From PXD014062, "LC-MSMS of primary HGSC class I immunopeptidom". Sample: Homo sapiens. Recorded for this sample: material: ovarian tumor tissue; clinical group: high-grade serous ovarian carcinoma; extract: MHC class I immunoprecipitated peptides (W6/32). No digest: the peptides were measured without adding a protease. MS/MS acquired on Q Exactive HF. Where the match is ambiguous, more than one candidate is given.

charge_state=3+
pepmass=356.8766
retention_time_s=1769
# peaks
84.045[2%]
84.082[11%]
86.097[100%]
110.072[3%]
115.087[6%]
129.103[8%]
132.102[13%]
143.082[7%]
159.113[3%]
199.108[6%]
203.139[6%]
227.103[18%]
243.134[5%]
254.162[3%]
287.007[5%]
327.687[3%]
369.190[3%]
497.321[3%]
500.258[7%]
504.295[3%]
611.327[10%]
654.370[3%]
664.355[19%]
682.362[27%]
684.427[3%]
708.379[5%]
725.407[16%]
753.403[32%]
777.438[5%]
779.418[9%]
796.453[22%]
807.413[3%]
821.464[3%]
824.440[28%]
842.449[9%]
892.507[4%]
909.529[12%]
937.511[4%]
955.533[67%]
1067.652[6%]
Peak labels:
Imm-L/I 86.097
b7+ 753.403
b8+ 824.440
b6+ 682.362
b6-H2O+ 664.355
a7+ 725.407
y1+ 132.102
Imm-K-NH3 84.082
b5+ 611.327
AA internal 143.082
AA-CO internal 115.087
b8-NH3+ 807.413
b3+ 369.190
b2+ 254.162
a6+ 654.370
Best candidate: PRDNKAAALL
Confidence: near certain, 99%
Close rivals: n/a
Modified residues: none | Chemical formula: C46H81N15O14 | Theoretical neutral mass: 1067.6087 Da | Mass error: -0.7 ppm | Bond coverage: 7 of 9 | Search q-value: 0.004 | Protein: Cyclin-D1-binding protein 1 (CCNDBP1, O95273) | Position in protein: 166-175 | Measured neutral mass: 1067.608 Da | Order taken from the database: P1-R2, N4-K5